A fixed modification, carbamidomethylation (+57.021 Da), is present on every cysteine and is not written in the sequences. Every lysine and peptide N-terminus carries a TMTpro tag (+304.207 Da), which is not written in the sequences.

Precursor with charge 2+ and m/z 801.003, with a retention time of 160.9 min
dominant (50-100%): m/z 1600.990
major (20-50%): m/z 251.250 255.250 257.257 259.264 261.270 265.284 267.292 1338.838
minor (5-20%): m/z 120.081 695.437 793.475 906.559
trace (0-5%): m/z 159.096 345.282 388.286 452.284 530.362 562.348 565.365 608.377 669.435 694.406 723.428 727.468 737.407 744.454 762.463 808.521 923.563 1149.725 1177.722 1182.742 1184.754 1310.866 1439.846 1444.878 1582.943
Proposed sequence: LFLDILMK, fairly confident; else FLLDILMK, doubtful
Two adjacent residues could be the other way round.
Matched intensity: 29%; Bonds covered: 4 of 7
Peak labels under the best match:
y3	695.437
y4	808.521
y5	923.563
b2	565.365
b4	793.475
b5	906.559
precursor	1600.990
immonium F	120.081

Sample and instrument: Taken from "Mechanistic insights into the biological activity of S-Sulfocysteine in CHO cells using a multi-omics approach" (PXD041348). The biological source of the sample is Cricetulus griseus. Proteolysis: trypsin. The spectra were recorded on timsTOF Pro.